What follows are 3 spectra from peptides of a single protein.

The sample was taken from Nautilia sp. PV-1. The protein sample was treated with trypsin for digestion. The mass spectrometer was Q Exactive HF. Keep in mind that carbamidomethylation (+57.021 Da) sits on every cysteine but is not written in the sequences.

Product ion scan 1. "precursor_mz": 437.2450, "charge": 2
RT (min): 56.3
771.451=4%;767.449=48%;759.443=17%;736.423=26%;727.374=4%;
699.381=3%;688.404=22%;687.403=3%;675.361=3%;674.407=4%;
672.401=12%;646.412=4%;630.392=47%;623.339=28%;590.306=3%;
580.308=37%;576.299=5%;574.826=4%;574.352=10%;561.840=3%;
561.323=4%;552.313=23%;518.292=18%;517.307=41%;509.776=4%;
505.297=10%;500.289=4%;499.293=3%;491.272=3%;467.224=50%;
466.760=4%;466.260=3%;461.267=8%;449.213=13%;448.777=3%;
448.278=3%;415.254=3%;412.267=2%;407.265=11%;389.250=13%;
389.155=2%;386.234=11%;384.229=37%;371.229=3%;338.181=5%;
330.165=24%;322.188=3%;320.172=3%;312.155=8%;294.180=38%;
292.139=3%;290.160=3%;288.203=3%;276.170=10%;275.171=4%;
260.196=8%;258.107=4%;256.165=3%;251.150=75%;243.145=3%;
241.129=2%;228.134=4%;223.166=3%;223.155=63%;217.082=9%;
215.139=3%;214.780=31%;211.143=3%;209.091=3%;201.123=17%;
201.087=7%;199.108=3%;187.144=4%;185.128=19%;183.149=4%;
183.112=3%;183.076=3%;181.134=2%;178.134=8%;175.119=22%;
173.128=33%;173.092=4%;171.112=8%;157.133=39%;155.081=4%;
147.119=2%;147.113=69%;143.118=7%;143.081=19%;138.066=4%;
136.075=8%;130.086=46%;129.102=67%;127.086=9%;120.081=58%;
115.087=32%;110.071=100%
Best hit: HLSEIFK, probability 0.99
Marked peaks: 110.071 imm(H); 120.081 imm(F); 129.102 y1-H2O; 130.086 y1-NH3; 147.113 y1; 173.128 internal-LS-CO; 183.112 internal-LS-H2O; 201.123 internal-LS; 217.082 internal-SE; 223.155 a2; 251.150 b2; 276.170 y2-H2O; 294.180 y2; 312.155 internal-LSE-H2O; 320.172 b3-H2O; 330.165 internal-LSE; 338.181 b3; 407.265 y3; 449.213 b4-H2O; 467.224 b4; 518.292 y4-H2O; 552.313 a5; 580.308 b5; 623.339 y5; 699.381 a6; 727.374 b6; 736.423 y6

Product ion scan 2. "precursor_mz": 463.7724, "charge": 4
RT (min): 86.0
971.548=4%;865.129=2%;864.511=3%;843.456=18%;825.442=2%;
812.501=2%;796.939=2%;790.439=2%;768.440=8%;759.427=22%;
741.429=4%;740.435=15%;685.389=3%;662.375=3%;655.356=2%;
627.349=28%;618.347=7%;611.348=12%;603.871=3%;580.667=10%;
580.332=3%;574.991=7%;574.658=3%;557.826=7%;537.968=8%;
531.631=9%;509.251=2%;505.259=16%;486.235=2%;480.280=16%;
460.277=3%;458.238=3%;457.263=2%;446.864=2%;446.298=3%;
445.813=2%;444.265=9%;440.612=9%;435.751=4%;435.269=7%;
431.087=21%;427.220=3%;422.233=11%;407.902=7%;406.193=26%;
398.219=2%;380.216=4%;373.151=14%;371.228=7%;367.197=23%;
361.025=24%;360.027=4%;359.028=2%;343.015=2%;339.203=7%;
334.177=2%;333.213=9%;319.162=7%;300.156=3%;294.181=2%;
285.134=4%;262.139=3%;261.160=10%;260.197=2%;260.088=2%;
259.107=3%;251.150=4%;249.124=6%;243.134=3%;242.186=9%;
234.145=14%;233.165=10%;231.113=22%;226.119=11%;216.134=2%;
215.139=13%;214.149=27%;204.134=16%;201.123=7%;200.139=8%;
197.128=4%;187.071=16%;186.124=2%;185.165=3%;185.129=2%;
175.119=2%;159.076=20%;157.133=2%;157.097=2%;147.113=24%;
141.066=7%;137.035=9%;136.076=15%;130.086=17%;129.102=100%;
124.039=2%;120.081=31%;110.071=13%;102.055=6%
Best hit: LKEIFHLKPQIVSGDK, probability 0.99
Marked peaks: 102.055 imm(E); 110.071 imm(H); 120.081 imm(F); 129.102 y1-H2O; 130.086 y1-NH3; 147.113 y1; 234.145 b4-NH3++; 242.186 b2; 260.088 internal-SGD; 262.139 y2; 319.162 y3; 339.203 internal-PQI; 371.228 b3; 398.219 internal-IFH; 406.193 y4; 407.902 y11+++; 422.233 y8++; 505.259 y5; 580.332 y15+++; 611.348 y11++; 618.347 y6; 741.429 y13++; 768.440 b6; 796.939 y14-H2O++; 825.442 y8-H2O; 843.456 y8; 971.548 y9

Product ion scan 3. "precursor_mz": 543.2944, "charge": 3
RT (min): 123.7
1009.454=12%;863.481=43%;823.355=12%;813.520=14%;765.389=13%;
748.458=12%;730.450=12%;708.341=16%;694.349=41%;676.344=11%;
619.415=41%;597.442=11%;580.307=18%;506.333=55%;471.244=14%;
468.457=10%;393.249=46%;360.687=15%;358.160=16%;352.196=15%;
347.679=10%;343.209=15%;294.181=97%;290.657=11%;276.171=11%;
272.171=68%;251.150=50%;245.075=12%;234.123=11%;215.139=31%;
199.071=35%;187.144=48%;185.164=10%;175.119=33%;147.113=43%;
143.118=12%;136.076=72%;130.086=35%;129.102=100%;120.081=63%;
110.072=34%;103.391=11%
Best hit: LHTIDNADEILVFK, probability 0.99
Marked peaks: 110.072 imm(H); 120.081 imm(F); 129.102 y1-H2O; 130.086 y1-NH3; 147.113 y1; 187.144 internal-TI-CO; 215.139 internal-TI; 245.075 internal-DE; 251.150 b2; 276.171 y2-H2O; 290.657 b5++; 294.181 y2; 347.679 b6++; 352.196 b3; 358.160 internal-DEI; 393.249 y3; 471.244 internal-DEIL; 506.333 y4; 580.307 b5; 619.415 y5; 676.344 b6-H2O; 694.349 b6; 730.450 y6-H2O; 748.458 y6; 765.389 b7; 863.481 y7; 1009.454 b9

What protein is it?
Multidrug resistance protein msba (NAMH_1726, B9L6W7, Nautilia profundicola).

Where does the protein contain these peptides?
HLSEIFK (198-204), LKEIFHLKPQIVSGDK (310-325), LHTIDNADEILVFK (525-538).

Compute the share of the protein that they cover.
Of the 566 residues in the protein, the peptides cover 37, or 7%.